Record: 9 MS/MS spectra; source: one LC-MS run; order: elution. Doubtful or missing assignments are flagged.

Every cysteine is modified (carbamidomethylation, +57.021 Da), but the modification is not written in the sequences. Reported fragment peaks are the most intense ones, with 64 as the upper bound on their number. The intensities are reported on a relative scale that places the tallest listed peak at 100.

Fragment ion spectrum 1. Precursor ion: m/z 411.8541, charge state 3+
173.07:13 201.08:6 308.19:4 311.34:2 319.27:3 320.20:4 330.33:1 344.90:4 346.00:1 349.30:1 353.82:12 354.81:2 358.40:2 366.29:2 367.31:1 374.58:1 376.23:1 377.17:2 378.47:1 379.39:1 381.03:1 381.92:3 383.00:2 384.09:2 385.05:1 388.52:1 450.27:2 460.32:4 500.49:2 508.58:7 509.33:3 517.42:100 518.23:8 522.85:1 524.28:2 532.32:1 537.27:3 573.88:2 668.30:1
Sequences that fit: {"SINNHMSMSGR": "near certain, 99%"}
Precursor error: +1.2 ppm
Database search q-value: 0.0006
Stretches of unproven order: S1-I2, N4-M6, S7-M8, S9-R11
Marked peaks: y9 2+ 517.42, a2 173.07, b2 201.08, y8 2+ 460.32, y3 319.27, y5 537.27

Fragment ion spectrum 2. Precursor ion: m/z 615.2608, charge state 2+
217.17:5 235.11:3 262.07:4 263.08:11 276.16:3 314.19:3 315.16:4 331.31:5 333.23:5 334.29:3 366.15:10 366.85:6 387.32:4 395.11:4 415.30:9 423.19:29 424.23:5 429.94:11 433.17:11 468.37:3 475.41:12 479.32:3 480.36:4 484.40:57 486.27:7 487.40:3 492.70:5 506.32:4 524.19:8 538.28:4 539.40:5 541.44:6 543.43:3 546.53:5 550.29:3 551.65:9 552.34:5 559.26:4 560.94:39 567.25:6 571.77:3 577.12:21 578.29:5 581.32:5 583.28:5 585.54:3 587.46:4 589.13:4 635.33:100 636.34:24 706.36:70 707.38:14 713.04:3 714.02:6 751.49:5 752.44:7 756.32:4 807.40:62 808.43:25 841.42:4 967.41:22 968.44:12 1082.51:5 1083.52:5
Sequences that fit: {"FDCTAPDFEK": "near certain, 99%"}
Precursor error: +0.0 ppm
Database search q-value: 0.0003
Stretches of unproven order: D7-F8
Marked peaks: y5 635.33, y6 706.36, y7 807.40, y8 2+ 484.40, b3 or y3 423.19, y7 13C 808.43, y5 13C 636.34, y8 967.41, b5-H2O 577.12, y6 13C 707.38, y8-H2O 2+ 475.41, y8 13C 968.44, b2 263.08, b4 524.19, a5 567.25, b9 1083.52, b5-H2O 13C 578.29, y9 1082.51, y4 538.28, a3 395.11, b4-H2O 506.32, y2 276.16, a2 235.11

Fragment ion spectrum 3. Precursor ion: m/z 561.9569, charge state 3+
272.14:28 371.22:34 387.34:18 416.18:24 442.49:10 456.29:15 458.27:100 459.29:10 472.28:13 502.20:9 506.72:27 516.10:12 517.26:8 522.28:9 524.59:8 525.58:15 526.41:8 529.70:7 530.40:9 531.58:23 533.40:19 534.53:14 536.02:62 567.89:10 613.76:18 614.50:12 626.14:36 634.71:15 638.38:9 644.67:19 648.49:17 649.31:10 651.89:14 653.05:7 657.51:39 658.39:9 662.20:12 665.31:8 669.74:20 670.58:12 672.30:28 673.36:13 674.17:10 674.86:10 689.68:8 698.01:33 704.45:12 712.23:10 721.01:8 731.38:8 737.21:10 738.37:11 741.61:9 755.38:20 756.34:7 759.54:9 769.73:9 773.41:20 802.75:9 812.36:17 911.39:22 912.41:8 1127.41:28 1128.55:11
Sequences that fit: {"TGEQPIEGVTDVSVPR": "near certain, 99%"}
Precursor error: +0.8 ppm
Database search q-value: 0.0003
Stretches of unproven order: T1-Q4, P5-I6, E7-G8, P15-R16
Marked peaks: y4 458.27, b13 2+ 657.51, y3 371.22, b14-H2O 2+ 698.01, y2 272.14, y6 672.30, b11 1127.41, b10 2+ 506.72, b4 416.18, b9 911.39, b7 or b15 2+ 755.38, y7 773.41, y7 2+ 387.34, b12 2+ 613.76, b8 812.36, b13-H2O 2+ 648.49, b9 2+ or y9-H2O 2+ 456.29, y6 13C 673.36, b11 13C 1128.55, y4 13C 459.29, y10 2+ 529.70

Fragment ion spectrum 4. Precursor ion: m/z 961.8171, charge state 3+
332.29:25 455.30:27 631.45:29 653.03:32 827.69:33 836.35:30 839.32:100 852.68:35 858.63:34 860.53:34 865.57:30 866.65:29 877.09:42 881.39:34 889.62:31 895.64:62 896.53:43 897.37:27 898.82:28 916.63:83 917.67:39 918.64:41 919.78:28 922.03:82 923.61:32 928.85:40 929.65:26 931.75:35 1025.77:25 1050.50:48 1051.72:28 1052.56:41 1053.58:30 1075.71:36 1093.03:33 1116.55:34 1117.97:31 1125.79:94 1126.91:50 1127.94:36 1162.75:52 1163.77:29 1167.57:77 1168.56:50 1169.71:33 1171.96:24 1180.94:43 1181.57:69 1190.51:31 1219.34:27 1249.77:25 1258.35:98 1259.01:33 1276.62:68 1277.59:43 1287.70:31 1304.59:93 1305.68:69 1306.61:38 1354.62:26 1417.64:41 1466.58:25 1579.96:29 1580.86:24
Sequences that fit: {"VVGLHQTTDVSSEIIHDEYEAIDGKK": "near certain, 99%"}
Precursor error: -0.1 ppm
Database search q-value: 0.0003
Stretches of unproven order: V2-G3, H5-Q6, D9-V10, S11-I14, Y19-E20, G24-K26
Marked peaks: y22 3+ 839.32, y22 2+ 1258.35, y20 2+ 1125.79, y11 1304.59, b17 2+ 916.63, y10 1167.57, y11 13C 1305.68, b23 2+ 1276.62, b21 2+ 1162.75, y10 13C 1168.56, b10 1050.50, y23 3+ 877.09, y9 1052.56, y12 1417.64, y25 3+ 928.85, y8 923.61, y11 2+ 653.03, b8 836.35, y9 13C 1053.58, y6 631.45, b15 1579.96, b22 2+ 1219.34, y3 332.29, b14 1466.58, b15 13C 1580.86

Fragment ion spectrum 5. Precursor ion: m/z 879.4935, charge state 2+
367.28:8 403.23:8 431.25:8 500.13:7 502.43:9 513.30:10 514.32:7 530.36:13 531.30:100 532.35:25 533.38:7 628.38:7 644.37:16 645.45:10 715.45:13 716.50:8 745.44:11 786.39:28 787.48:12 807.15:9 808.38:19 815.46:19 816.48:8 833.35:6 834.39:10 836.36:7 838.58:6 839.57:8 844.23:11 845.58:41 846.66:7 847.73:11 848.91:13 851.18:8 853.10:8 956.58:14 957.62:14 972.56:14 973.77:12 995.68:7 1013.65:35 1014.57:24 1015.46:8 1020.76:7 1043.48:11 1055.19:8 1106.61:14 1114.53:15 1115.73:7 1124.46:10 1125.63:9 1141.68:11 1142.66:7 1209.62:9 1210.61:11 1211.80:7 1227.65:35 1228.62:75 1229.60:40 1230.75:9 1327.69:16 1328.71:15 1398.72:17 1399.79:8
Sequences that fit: {"YPVAVSQGGIAAIPSLSK": "near certain, 99%"}
Precursor error: +0.1 ppm
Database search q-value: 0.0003
Stretches of unproven order: Y1-V3, G9-I10, P14-K18
Marked peaks: y5 531.30, y13 1228.62, y13 13C 1229.60, b13 1227.65, y11 1013.65, y8 786.39, y5 13C 532.35, y11 13C 1014.57, y15 1398.72, y14 1327.69, y6 644.37, b12 1114.53, y14 13C 1328.71, y10 956.58, b10 972.56, y7 715.45, b5 530.36, y8 13C 787.48, b7 745.44, y12 1141.68, b13-NH3 or y13-H2O 1210.61, b11 1043.48, y5-H2O or b5-NH3 513.30, b13-H2O 1209.62, b4 431.25, y15 13C 1399.79, a4 403.23, y11-H2O 995.68, y12 13C 1142.66

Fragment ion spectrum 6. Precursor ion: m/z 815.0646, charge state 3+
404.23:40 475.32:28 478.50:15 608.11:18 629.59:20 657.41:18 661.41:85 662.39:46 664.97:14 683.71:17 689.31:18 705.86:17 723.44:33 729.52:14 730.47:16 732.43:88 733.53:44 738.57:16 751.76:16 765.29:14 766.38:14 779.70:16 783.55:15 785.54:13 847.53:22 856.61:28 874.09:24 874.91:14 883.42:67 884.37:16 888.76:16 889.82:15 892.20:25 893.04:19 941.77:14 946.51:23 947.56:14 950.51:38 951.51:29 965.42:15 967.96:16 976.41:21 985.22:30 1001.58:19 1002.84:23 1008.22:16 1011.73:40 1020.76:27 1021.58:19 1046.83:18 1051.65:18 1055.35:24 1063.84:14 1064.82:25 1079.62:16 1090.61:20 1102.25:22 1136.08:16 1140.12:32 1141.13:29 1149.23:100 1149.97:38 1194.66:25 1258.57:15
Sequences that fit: {"ELDKNGTGSVTFDEFAAWASAVK": "toss-up, 50%", "EIDKNGTGSVTFDEFAAWASAVK": "toss-up, 50%"}
Marked peaks, taking the likeliest candidate: b22 2+ 1149.23, y7 732.43, y6 661.41, y6 13C 662.39, y7 13C 733.53, b19-H2O 2+ 1011.73, y4 404.23, y9 950.51, b22-H2O 2+ 1140.12, b18 2+ 985.22, y9 13C 951.51, y5 475.32, b16 2+ 856.61, b19 2+ 1020.76, y11 1194.66, b17 2+ 892.20, b16-H2O 2+ 847.53, b21-H2O 2+ 1090.61, b10 1001.58, b6 657.41, y10 1079.62

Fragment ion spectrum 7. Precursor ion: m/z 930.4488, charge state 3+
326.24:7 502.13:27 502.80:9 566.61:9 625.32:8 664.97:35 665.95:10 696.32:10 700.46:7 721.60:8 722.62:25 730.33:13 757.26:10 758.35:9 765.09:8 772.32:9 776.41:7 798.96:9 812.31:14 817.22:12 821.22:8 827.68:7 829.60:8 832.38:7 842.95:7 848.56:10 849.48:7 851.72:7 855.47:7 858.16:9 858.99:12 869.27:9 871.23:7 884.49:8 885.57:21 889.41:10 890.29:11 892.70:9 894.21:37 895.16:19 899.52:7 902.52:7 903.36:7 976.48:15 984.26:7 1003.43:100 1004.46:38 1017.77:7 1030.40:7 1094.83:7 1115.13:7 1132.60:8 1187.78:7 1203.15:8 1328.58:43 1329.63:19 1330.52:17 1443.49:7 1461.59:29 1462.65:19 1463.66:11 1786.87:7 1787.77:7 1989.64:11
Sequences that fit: {"QSLCDTALSGVESLPEVPPLDFGSDR": "very likely, 90%"}
Precursor error: +0.7 ppm
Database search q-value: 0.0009
Stretches of unproven order: Q1-A7, G10-V11, P15-V17, P18-L20, D21-R26
Marked peaks: y9 1003.43, y12 1328.58, y9 13C 1004.46, b17 2+ 894.21, y12 2+ 664.97, b14 1461.59, y9 2+ 502.13, b14-H2O 2+ 722.62, b14 13C 1462.65, y12 13C 1329.63, b9 976.48, y6 696.32, b8 889.41, y15 2+ 829.60, y14 2+ 765.09, b11 1132.60, y13 2+ 721.60, b17 13C 1787.77, b7 776.41, b14-H2O 1443.49, b17 1786.87, b8-H2O 871.23

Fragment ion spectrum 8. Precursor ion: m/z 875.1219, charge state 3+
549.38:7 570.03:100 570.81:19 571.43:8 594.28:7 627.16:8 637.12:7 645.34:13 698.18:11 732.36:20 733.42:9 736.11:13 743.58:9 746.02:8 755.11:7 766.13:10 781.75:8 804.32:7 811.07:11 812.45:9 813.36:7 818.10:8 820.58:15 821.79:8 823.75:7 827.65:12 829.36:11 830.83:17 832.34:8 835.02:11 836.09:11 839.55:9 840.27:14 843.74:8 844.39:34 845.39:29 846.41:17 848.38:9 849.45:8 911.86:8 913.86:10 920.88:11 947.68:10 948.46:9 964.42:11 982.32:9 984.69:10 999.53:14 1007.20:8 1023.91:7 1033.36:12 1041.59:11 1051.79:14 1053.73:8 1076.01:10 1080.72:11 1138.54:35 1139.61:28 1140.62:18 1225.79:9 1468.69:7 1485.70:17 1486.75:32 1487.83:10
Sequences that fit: {"VIAGDGNPLFIDCLPPVLSGDAQVR": "very likely, 90%"}
Precursor error: -1.4 ppm
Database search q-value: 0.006
Stretches of unproven order: V1-N7, P8-F10, D12-L14, G20-R25
Marked peaks: y11 2+ 570.03, y11 1138.54, y8 845.39, y11 13C 1139.61, y7 732.36, b14 1485.70, y8 13C 846.41, y15 2+ 820.58, y18 2+ 999.53, b16 2+ 840.27, y6 645.34, y10 1041.59, b14 2+ 743.58, y7 13C 733.42, b11 2+ 549.38, b14-NH3 1468.69

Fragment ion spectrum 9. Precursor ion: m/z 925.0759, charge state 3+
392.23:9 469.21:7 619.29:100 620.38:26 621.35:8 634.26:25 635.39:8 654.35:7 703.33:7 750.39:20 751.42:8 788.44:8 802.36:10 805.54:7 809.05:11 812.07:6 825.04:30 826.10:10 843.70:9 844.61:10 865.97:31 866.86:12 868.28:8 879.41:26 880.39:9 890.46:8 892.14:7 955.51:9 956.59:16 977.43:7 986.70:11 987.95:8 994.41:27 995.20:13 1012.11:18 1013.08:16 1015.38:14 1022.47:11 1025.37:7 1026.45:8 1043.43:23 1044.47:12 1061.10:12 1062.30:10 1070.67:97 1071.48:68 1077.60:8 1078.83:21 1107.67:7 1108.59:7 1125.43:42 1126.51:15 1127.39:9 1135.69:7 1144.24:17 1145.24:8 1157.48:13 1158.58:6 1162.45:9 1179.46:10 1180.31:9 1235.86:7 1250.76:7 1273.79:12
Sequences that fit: {"EIDEFPAQLNYDNVMDEMPFAER": "very likely, 90%"}
Precursor error: +0.4 ppm
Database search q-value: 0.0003
Stretches of unproven order: E1-E4, P6-A7, Q8-L9, Y11-V14, P19-R23
Marked peaks: y5 619.29, y18 2+ 1070.67, y9 1125.43, y14 2+ 865.97, b14 2+ 825.04, y8 994.41, y7 879.41, y5 13C 620.38, b5 634.26, b9 1043.43, y6 750.39, y19 2+ 1144.24, b10 1157.48, b9 13C 1044.47, y16 2+ 986.70, y13 2+ 809.05, b7 802.36, y7 13C 880.39, b5 13C 635.39, y6 13C 751.42, b15 2+ 890.46, b9-NH3 1026.45, a6 703.33, b9-H2O 1025.37, b4-H2O 469.21, b10 13C 1158.58

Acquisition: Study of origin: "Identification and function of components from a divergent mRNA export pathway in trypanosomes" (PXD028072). Material from Trypanosoma cruzi Dm28c was analysed. Experimental condition: strain: Dm28c; treatment: pull-down bait TcSub2. Digestion was done with trypsin. The mass spectrometer used for acquisition was LTQ Orbitrap XL ETD. Fragments were measured at unit resolution, so match them within 0.5 m/z.